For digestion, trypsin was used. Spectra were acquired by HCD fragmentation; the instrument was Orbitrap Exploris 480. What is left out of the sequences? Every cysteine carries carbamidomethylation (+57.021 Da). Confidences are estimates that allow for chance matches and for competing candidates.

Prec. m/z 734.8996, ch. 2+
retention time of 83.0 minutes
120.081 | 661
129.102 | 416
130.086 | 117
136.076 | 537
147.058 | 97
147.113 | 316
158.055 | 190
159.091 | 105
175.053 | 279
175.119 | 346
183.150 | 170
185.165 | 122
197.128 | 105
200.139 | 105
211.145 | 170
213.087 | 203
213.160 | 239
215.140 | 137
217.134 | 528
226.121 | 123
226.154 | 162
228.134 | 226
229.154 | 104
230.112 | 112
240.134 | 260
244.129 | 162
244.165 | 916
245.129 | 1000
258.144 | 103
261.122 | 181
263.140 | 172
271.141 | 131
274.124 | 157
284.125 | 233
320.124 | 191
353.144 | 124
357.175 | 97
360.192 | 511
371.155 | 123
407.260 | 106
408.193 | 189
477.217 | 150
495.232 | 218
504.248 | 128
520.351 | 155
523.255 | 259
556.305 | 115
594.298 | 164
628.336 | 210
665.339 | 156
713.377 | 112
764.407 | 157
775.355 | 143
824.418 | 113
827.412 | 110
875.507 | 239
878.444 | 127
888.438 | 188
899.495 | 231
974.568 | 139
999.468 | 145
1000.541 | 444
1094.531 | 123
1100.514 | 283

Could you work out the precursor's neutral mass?
1467.785 Da, found by subtracting 1.00728 from the m/z and multiplying the difference by 2.

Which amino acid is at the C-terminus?
Lysine, written K.

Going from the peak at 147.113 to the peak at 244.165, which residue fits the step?
That is a gap of 97.052, so it matches proline (P) (residue mass 97.053).

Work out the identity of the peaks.
  147.113 y1 +K
  244.165 y2 +P
  875.507 y8
  974.568 y9 +V
  158.055 b1 +(+43.01)-N
  271.141 b2 +L
  495.232 b4 +SH
  594.298 b5 +V
  665.339 b6 +A
  764.407 b7 +V
  878.444 b8 +N
  129.102 y1-H2O
  130.086 y1-NH3
  226.154 y2-H2O
  477.217 b4-H2O
  1094.531 b10-H2O
  120.081 Imm-F

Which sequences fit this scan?
(+43.01)-NLSHVAVNFSLPK (prob. 85%)

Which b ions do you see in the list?
b1, b2, b4, b5, b6, b7 and b8.